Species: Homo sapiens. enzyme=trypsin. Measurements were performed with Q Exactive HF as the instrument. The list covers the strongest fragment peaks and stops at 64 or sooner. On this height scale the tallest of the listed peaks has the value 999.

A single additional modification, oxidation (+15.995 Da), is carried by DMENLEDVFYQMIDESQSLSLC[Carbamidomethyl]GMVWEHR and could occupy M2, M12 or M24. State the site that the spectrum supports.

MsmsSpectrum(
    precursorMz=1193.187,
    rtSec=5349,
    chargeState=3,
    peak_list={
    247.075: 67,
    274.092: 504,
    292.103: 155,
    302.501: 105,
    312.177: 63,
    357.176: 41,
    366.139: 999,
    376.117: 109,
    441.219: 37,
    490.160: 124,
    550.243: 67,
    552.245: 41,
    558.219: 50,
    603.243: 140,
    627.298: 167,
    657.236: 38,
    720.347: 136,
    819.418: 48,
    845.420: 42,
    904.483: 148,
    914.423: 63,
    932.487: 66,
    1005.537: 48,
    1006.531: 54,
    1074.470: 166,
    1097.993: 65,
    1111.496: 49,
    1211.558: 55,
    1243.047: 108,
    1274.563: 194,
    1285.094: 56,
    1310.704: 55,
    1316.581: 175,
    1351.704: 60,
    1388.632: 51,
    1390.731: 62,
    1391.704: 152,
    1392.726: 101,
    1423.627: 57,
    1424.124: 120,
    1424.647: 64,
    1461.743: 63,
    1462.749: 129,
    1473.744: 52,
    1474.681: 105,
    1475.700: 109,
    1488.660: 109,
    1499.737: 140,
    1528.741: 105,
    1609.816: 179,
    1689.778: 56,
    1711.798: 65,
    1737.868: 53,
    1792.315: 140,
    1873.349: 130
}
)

Answer: M12 (DMENLEDVFYQM[Oxidation]IDESQSLSLC[Carbamidomethyl]GMVWEHR). It is M12, and not M2, that fits b4 at 490.160, b5 at 603.243 and y21^2 at 1316.581. A fit to y7 at 914.423, y10 at 1274.563 and y12 at 1474.681 is obtained with M12 and not with M24.

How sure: very high
Matched peaks: b2 = 247.075 | y2 = 312.177 | internal-ENL = 357.176 | b3 = 376.117 | y3 = 441.219 | b4 = 490.160 | internal-YQM[Oxidation]I = 552.245 | b5 = 603.243 | y4 = 627.298 | y7 = 914.423 | y20^2 = 1243.047 | y10 = 1274.563 | y21^2 = 1316.581 | y23^2 = 1423.627 | y23^2 M+1 = 1424.124 | y12 = 1474.681 | y14 = 1689.778